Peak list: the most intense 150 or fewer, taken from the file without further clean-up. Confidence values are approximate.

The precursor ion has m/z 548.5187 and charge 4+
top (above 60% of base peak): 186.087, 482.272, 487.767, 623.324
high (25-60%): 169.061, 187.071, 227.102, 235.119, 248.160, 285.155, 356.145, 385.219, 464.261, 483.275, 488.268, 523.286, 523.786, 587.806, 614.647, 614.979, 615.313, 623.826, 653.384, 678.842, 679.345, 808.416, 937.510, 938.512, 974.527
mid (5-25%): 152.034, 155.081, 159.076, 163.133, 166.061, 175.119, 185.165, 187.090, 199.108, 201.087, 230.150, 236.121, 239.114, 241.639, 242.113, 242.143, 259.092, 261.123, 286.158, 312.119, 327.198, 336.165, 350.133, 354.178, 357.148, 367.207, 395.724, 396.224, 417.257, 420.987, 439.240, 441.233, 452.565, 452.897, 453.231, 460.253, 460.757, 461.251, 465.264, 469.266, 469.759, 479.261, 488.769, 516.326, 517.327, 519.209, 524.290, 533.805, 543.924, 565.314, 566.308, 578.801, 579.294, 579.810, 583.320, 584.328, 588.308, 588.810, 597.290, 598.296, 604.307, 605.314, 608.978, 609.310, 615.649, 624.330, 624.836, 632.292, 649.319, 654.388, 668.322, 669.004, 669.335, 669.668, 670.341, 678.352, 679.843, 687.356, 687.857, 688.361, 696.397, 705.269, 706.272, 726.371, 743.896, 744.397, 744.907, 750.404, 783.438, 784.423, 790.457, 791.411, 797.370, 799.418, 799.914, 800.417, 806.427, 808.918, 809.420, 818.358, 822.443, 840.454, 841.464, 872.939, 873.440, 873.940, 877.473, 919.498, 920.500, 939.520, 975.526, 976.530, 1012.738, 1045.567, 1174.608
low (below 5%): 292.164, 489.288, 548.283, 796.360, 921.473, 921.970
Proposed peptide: GEYPEEIQAEAPSHHVNKR
Confidence: high, 99%
Calculated monoisotopic mass: 2190.0454 Da; Matched intensity: 59%; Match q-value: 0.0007; From protein: Uncharacterized protein (CCNA_00111, A0A0H3C3T1); Residues: 221-239; Precursor neutral mass: 2190.046 Da
Assigned peaks: 487.767 y8²⁺; 623.324 y11²⁺; 523.286 y9²⁺; 623.826 y11²⁺ 13C; 356.145 internal-PEE; 614.647 y16³⁺; 614.979 y16³⁺ 13C; 653.384 y5; 678.842 y12-NH3²⁺; 488.268 y8²⁺ 13C; 523.786 y9²⁺ 13C; 169.061 b2-H2O; 679.345 y12-NH3²⁺ 13C; 974.527 y8; 227.102 internal-PE; 615.313 y16³⁺ 13C2; 587.806 y10²⁺; 187.071 b2; 808.416 y14²⁺; 687.356 y12²⁺; 159.076 a2; 687.857 y12²⁺ 13C; 624.330 y11²⁺ 13C2; 808.918 y14²⁺ 13C; 199.108 internal-PE-CO; 175.119 y1; 872.939 y15²⁺; 873.440 y15²⁺ 13C; 743.896 y13²⁺; 975.526 y8 13C; 516.326 y4; 705.269 b6; 395.724 y6²⁺; 669.335 y17³⁺ 13C; 744.397 y13²⁺ 13C; 578.801 y10-H2O²⁺; 679.843 y12-NH3²⁺ 13C2; 588.308 y10²⁺ 13C; 809.420 y14²⁺ 13C2; 579.294 y10-NH3²⁺; 524.290 y9²⁺ 13C2; 654.388 y5 13C; 678.352 y12-H2O²⁺; 615.649 y16³⁺ 13C3; 669.004 y17³⁺; 488.769 y8²⁺ 13C2; 417.257 y3; 799.914 y14-NH3²⁺; 688.361 y12²⁺ 13C2; 519.209 internal-EYPE; 800.417 y14-NH3²⁺ 13C; 877.473 y7; 597.290 internal-PEEIQ; 201.087 internal-AE; 327.198 y5²⁺; 350.133 b3; 357.148 internal-PEE 13C; 439.240 y7²⁺; 669.668 y17³⁺ 13C2; 873.940 y15²⁺ 13C2; 1045.567 y9; 624.836 y11²⁺ 13C3; 799.418 y14-H2O²⁺; 706.272 b6 13C; 668.322 internal-PEEIQA; 976.530 y8 13C2; 588.810 y10²⁺ 13C2; 259.092 internal-EE; 818.358 b7; 598.296 internal-PEEIQ 13C; 396.224 y6²⁺ 13C; 261.123 internal-YP; 1174.608 y10; 517.327 y4 13C; 921.473 y16²⁺; 921.970 y16²⁺ 13C

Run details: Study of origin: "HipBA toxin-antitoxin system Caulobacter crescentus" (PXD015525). Species of origin: Caulobacter vibrioides NA1000. Recorded for this sample: strain: NA1000; material: cells; genotype: wild type; time: exponential phase; medium: PYE; extract: SCX fraction, IMAC phosphopeptide enrichment. Digested with trypsin. The fragmentation method was HCD, and the measurements were made on Q Exactive.